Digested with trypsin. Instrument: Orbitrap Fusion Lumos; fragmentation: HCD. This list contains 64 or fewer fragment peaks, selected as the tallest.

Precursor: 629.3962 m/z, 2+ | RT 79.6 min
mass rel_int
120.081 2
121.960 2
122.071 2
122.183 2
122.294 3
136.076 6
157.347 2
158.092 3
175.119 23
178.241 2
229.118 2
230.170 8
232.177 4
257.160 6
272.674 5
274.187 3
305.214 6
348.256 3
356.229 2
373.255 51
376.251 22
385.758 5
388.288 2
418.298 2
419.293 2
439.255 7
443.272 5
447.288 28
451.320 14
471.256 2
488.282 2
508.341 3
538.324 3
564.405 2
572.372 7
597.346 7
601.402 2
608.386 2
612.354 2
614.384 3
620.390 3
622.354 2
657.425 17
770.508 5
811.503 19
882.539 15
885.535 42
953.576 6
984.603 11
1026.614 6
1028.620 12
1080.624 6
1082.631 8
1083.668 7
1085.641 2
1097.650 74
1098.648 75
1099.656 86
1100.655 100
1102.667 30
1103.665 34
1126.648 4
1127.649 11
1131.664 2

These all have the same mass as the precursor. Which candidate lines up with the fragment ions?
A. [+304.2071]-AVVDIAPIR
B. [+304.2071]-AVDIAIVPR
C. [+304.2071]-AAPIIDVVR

C
Matched b and y ions by option: 4 for A, 4 for B and 13 for C.

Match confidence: 0.99
Annotation: y(3)+ 373.255, b(6)+ 885.535, b(2)+ 447.288, y(1)+ 175.119, b(1)+ 376.251, y(7)+ 811.503, b(4)+ 657.425, y(8)+ 882.539, b(7)+ 984.603, b(8)+ 1083.668, int(PIID) 439.255, y(2)-NH3+ 257.160, cleaved tag 305.214, b(5)+ 770.508, a(1)+ 348.256, y(2)+ 274.187, parent-H2O++ 620.390, y(1)-NH3+ 158.092, int(PIIDV) 538.324, y(4)+ 488.282, y(3)-NH3+ 356.229, a(2)+ 419.293, y(4)-NH3+ 471.256